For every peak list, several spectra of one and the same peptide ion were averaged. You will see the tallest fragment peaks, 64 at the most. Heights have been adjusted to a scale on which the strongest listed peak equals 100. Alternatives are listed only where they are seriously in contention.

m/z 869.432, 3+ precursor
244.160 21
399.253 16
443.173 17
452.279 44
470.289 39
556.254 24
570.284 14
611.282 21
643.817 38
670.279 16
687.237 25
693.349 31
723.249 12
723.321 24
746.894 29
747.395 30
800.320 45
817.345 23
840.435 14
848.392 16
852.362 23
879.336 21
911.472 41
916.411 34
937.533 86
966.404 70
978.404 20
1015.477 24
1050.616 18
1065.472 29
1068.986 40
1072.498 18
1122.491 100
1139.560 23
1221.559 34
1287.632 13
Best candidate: VVISAPSADAPMFVVGVNENSYDPK
Est. probability: 99%
Lower-ranked matches: none close
PTMs: none
Molecular formula: C116H180N28O38S
Intensity explained: 51%
Stretches of unproven order: V1-S4, P6-D9, P11-M12, F13-V14, N20-D23, P24-K25
Ion assignments: y2 = 244.160; y6 = 723.321; y7 = 852.362; y8 = 966.404; y9 = 1065.472; y10 = 1122.491; y11 = 1221.559; y11 2+ = 611.282; y15 2+ = 848.392; y20 2+ = 1068.986; b4 = 399.253; b5 = 470.289; b9 = 840.435; b10 = 911.472; b12 = 1139.560; b5-H2O = 452.279

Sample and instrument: Organism of origin: Zea mays. Precursor fragmentation: CID.